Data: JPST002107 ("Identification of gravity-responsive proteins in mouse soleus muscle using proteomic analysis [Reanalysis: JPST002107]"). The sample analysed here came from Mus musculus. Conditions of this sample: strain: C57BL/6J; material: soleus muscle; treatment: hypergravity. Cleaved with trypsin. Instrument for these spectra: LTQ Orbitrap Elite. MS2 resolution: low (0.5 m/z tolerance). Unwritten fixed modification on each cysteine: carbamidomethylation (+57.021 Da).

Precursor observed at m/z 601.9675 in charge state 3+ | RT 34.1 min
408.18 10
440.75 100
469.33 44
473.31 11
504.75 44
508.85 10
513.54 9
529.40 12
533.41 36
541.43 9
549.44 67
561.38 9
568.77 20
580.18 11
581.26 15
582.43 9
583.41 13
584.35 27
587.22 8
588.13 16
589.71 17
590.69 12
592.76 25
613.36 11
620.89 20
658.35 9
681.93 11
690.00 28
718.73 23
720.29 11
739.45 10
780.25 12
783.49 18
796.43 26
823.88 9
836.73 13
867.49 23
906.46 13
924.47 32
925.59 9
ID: TGPP[Oxidation]GP[Oxidation]SGIAGPP[Oxidation]GPP[Oxidation]GAAGK
Posterior probability: 50%
Other candidates: TGP[Oxidation]P[Oxidation]GPSGIAGPP[Oxidation]GPP[Oxidation]GAAGK, probability 15%
The doubt is over which residue is modified.
Measured neutral mass: 1802.881 Da
Fragment assignments (best match): y7 (613.36), y9 (783.49), y10(2+) (440.75), y11(2+) (469.33), y12(2+) (504.75), y13(2+) (561.38), y16(2+) (690.00), y17(2+) (718.73), b9 (796.43), b10 (867.49), b11 (924.47), b5-H2O (408.18), b11 isotope (925.59)